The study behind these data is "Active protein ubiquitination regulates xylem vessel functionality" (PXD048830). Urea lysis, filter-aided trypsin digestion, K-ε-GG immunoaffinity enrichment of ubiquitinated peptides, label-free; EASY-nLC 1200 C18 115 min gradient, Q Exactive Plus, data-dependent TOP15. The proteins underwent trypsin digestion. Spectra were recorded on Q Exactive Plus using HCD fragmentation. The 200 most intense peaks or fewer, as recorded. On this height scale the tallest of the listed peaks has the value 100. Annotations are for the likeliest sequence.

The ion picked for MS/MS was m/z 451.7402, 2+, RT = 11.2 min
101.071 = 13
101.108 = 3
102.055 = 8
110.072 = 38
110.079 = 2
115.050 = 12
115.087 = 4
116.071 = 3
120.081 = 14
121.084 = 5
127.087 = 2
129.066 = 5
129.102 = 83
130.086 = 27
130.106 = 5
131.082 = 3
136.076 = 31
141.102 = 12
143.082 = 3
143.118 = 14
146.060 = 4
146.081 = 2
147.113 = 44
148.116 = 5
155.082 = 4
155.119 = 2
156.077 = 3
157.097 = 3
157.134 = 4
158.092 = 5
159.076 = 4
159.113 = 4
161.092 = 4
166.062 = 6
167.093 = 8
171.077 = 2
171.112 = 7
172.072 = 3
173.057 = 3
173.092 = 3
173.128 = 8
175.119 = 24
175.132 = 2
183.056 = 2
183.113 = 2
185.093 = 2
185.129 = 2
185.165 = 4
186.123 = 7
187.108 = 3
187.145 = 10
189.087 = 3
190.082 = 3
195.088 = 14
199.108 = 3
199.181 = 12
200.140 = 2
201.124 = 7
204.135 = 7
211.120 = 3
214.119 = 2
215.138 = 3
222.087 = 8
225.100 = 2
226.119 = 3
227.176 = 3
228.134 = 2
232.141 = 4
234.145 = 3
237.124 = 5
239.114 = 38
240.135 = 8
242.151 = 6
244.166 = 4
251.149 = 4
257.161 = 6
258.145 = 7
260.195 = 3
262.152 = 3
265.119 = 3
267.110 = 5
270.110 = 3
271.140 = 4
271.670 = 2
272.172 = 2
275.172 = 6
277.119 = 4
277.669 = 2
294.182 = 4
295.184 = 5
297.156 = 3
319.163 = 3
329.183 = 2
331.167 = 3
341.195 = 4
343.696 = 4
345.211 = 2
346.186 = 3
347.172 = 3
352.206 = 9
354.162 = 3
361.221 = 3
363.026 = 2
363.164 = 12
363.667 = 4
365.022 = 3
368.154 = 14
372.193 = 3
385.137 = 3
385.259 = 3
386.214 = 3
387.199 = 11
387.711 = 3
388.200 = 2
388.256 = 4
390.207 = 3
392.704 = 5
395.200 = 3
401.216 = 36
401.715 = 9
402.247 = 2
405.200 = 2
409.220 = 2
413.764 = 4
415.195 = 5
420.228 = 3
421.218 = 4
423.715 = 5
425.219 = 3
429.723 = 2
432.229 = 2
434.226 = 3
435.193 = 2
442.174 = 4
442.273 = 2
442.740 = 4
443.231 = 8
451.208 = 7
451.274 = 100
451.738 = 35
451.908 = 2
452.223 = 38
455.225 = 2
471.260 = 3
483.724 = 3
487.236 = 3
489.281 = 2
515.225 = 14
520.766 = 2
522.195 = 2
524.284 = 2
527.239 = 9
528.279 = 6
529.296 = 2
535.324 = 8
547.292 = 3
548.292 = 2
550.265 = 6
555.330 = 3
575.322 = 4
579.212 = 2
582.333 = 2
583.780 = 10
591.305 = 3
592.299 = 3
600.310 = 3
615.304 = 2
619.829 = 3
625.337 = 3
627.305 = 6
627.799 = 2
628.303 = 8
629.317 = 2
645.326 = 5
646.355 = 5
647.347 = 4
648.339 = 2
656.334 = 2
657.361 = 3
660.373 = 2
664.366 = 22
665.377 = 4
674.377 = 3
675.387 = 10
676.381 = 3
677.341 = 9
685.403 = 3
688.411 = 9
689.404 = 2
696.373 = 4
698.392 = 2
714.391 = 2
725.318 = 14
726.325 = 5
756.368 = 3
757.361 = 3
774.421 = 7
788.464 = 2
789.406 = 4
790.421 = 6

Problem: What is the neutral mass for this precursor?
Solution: Result 901.466 Da; calc: (m/z − 1.00728) × 2.

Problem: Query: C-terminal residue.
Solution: Lysine, K.

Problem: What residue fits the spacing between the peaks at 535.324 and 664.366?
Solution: The two peaks differ by 129.042; this matches glutamate (E), residue mass 129.043.

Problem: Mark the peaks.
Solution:
101.07,imm. Q
101.11,imm. K
102.06,imm. E
110.07,imm. H
120.08,imm. F
129.10,y1-H2O
130.09,y1-NH3
130.11,y1-H2O iso1
147.11,y1
148.12,y1 iso1
211.12,a2
239.11,b2
257.16,y2-H2O
258.15,y2-NH3
275.17,y2
368.15,b3
388.26,y3
392.70,y6-NH3²⁺
401.22,y6²⁺
401.72,y6²⁺ iso1
443.23,prec-NH3²⁺
451.74,prec²⁺
515.23,b4
535.32,y4
600.31,a5
628.30,b5
646.36,y5-H2O
647.35,y5-NH3
664.37,y5
756.37,b6

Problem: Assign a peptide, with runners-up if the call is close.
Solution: THEFLQK
Match probability: 0.99

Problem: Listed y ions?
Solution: y1, y2, y3, y4, y5 and y6.

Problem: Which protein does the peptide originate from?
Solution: Serine carboxypeptidase-like 8 (SCPL8, Q8RUW5), residues 148 to 154 (shared; other genes: 2).

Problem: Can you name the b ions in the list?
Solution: b2, b3, b4, b5 and b6.